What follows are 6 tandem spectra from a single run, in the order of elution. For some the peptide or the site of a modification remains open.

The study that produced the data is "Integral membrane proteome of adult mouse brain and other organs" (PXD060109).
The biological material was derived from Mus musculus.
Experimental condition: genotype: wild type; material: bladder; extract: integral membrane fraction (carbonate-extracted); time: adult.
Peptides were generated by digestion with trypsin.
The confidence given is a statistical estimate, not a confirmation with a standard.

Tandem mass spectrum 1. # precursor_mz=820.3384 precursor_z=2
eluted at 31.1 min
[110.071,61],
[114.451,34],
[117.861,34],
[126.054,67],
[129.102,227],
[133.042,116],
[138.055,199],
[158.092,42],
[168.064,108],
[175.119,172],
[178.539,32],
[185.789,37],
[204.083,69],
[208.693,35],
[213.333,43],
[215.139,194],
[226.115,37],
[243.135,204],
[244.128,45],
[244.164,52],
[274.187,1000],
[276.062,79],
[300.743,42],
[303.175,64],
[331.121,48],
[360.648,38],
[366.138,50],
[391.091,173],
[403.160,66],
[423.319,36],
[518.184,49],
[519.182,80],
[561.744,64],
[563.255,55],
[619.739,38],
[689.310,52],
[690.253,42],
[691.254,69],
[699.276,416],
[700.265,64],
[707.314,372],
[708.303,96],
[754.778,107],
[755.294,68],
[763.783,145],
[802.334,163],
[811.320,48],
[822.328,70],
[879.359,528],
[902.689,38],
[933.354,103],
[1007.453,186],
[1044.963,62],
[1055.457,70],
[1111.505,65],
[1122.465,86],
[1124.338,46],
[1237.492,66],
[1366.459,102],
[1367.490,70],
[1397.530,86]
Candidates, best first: no confident match

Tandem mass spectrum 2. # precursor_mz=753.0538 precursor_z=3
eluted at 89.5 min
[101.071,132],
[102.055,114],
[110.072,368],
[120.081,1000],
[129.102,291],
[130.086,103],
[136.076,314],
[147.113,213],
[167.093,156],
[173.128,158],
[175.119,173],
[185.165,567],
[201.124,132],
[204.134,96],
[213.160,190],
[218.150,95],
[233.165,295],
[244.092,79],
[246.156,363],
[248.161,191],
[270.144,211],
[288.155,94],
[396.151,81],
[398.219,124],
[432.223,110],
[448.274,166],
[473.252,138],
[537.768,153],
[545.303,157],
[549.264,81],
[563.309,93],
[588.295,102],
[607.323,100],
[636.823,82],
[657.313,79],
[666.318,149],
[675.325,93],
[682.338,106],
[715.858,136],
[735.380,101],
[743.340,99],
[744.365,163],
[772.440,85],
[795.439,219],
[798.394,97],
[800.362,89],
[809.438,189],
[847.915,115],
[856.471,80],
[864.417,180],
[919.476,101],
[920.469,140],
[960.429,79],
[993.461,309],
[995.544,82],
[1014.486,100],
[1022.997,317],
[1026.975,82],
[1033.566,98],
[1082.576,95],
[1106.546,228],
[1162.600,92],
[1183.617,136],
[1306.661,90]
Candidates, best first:
#1 LVSNHSLH(+57.02)ETSSVFVDSLTK | very low, 35%
#2 LVSNH(+57.02)SLHETSSVFVDSLTK | very low, 35%
#3 none of these | very low, 30%
Fragment assignments (top candidate): 102.055: imm E; 110.072: imm H; 120.081: imm F; 129.102: y(1)-H2O; 130.086: y(1)-NH3; 147.113: y(1); 173.128: internal-SL-CO; 185.165: a(2); 201.124: internal-SL; 213.160: b(2); 248.161: y(2); 448.274: y(4); 473.252: b(8)^2; 537.768: b(9)^2; 563.309: y(5); 588.295: b(10)^2; 666.318: b(12)-H2O^2; 675.325: b(12)^2; 682.338: y(18)^3; 715.858: b(13)-H2O^2; 798.394: b(14)^2; 809.438: y(7); 847.915: b(15)^2; 995.544: y(9); 1014.486: y(18)-NH3^2; 1022.997: y(18)^2; 1082.576: y(10); 1183.617: y(11)

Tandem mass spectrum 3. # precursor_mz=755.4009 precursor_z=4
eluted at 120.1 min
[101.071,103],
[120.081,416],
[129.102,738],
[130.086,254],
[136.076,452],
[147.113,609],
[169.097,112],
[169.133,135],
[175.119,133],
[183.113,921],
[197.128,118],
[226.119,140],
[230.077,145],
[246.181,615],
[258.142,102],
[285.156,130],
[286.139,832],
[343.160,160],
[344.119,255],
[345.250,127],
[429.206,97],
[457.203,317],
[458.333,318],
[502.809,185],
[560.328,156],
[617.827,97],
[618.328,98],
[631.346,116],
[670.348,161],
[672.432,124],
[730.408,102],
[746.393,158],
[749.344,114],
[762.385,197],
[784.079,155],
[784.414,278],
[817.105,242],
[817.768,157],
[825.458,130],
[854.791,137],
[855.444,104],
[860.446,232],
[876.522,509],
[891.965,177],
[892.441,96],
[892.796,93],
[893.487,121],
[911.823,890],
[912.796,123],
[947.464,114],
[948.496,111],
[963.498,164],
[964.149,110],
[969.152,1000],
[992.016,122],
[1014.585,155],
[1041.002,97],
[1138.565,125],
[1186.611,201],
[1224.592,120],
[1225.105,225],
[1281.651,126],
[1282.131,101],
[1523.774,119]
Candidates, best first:
#1 (+57.02)-IDGNLVIRPYTPVSSDDDKGFVDLVVK | low, 50%
#2 ID(+57.02)GNLVIRPYTPVSSDDDKGFVDLVVK | very low, 25%
#3 none of these | very low, 25%
Fragment assignments (top candidate): 120.081: imm F; 129.102: y(1)-H2O; 130.086: y(1)-NH3; 136.076: imm Y; 147.113: y(1); 169.133: internal-PV-CO; 197.128: internal-PV; 246.181: y(2); 258.142: a(2); 285.156: internal-GNL; 286.139: b(2); 343.160: b(3); 345.250: y(3); 429.206: a(4); 457.203: b(4); 458.333: y(4); 502.809: y(9)^2; 560.328: y(10)^2; 617.827: y(11)^2; 618.328: y(11)^2 iso1; 672.432: y(6); 746.393: y(20)^3; 762.385: y(14)^2; 784.079: y(21)^3; 784.414: y(21)^3 iso1; 817.105: y(22)^3; 854.791: y(23)^3; 860.446: y(16)^2; 876.522: y(8); 911.823: y(25)^3; 1523.774: y(14)

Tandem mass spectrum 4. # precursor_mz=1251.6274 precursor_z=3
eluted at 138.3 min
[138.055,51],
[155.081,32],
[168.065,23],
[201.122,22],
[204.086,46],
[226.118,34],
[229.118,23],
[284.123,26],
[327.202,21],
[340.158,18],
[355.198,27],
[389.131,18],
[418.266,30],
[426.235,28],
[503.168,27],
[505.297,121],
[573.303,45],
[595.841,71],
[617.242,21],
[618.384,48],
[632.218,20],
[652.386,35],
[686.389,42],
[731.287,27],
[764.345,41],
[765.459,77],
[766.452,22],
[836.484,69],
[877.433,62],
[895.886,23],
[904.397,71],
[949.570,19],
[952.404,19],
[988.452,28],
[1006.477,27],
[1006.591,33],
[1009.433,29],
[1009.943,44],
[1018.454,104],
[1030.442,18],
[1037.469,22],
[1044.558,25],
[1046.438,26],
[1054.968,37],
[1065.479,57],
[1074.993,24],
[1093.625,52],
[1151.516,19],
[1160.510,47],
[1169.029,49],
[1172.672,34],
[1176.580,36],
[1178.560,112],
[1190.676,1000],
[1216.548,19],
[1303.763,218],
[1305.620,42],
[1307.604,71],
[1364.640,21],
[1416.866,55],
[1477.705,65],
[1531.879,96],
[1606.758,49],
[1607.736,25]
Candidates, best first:
#1 ATE(+14.02)PQNC(+57.02)HLIEGLENGSEDIDILPSGLAFISTGLK | low, 45%
#2 none of these | low, 55%
Fragment assignments: 155.081: b(2)-H2O; 201.122: y(4)-NH3^2; 226.118: internal-PQ; 229.118: internal-DI; 355.198: internal-LPSG; 389.131: internal-GSED; 418.266: y(4); 426.235: internal-PSGLA; 505.297: y(5); 573.303: internal-PSGLAF; 595.841: y(12)^2; 618.384: y(6); 652.386: y(13)^2; 765.459: y(7); 766.452: y(15)^2; 836.484: y(8); 949.570: y(9); 952.404: b(8); 988.452: b(18)-H2O^2; 1006.591: y(10); 1046.438: b(19)-NH3^2; 1054.968: b(19)^2; 1065.479: b(9); 1093.625: y(11); 1160.510: b(21)-NH3^2; 1169.029: b(21)^2; 1172.672: y(12)-H2O; 1178.560: b(10); 1190.676: y(12); 1216.548: b(22)-H2O^2; 1303.763: y(13); 1307.604: b(11); 1364.640: b(12); 1416.866: y(14); 1477.705: b(13); 1531.879: y(15); 1606.758: b(14)

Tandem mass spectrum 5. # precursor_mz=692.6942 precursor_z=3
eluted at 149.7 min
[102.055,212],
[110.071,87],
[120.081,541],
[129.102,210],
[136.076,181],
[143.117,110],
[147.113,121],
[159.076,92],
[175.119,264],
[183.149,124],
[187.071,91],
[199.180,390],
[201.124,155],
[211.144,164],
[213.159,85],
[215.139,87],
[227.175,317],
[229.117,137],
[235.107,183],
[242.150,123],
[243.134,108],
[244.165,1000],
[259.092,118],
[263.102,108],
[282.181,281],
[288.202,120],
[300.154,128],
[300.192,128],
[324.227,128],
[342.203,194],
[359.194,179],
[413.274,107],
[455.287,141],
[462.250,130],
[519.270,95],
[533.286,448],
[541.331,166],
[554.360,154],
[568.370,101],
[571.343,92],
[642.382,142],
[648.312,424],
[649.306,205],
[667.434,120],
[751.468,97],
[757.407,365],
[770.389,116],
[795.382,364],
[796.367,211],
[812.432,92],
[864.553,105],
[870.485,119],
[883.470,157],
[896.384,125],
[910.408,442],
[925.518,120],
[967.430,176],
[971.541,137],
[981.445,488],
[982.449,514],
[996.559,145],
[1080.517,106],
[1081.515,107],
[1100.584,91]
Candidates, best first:
#1 ILLDLVEEAVADFDAC(+71.04)IR | fairly high, 90%
Mods: propionamide on C16; Molecular formula: C92H150N22O30S; Share of listed intensity explained: 47%
Fragment assignments: 102.055: imm E; 120.081: imm F; 175.119: y(1); 199.180: a(2); 227.175: b(2); 242.150: internal-AVA; 288.202: y(2); 300.154: internal-EAV; 342.203: internal-LLD; 455.287: b(4); 462.250: y(3); 533.286: y(4); 568.370: b(5); 648.312: y(5); 667.434: b(6); 795.382: y(6); 910.408: y(7); 925.518: b(8); 981.445: y(8); 982.449: y(8) iso1; 996.559: b(9); 1080.517: y(9); 1081.515: y(9) iso1

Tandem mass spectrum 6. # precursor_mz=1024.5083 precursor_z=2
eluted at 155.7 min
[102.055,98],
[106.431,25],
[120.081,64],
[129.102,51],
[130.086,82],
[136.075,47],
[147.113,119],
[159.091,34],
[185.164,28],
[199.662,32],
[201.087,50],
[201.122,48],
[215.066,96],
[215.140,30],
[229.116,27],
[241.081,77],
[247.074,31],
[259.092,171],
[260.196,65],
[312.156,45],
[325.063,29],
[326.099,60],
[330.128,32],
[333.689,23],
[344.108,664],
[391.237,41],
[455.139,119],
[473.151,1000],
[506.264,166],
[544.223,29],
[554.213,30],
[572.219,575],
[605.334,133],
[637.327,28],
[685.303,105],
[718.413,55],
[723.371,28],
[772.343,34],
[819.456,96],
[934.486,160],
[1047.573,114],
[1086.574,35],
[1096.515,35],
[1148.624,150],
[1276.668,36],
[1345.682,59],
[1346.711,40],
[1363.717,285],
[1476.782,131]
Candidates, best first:
#1 (+27.99)-DAEEVISQTIDTIVDMIK | fairly high, 85%
#2 none of these | very low, 15%
Mods: formylation on the N-terminus; Molecular formula: C87H146N20O34S; Share of listed intensity explained: 91%; Taxon: Mus musculus
Fragment assignments: 102.055: imm E; 129.102: y(1)-H2O; 130.086: y(1)-NH3; 147.113: y(1); 201.087: internal-AE; 201.122: internal-IS; 215.066: b(2); 215.140: internal-TI; 229.116: internal-EV; 241.081: internal-EE-H2O; 247.074: internal-DM; 259.092: internal-EE; 260.196: y(2); 326.099: b(3)-H2O; 330.128: internal-AEE; 344.108: b(3); 391.237: y(3); 455.139: b(4)-H2O; 473.151: b(4); 506.264: y(4); 544.223: a(5); 554.213: b(5)-H2O; 572.219: b(5); 605.334: y(5); 685.303: b(6); 718.413: y(6); 772.343: b(7); 819.456: y(7); 934.486: y(8); 1047.573: y(9); 1096.515: b(10)-H2O; 1148.624: y(10); 1276.668: y(11); 1363.717: y(12); 1476.782: y(13)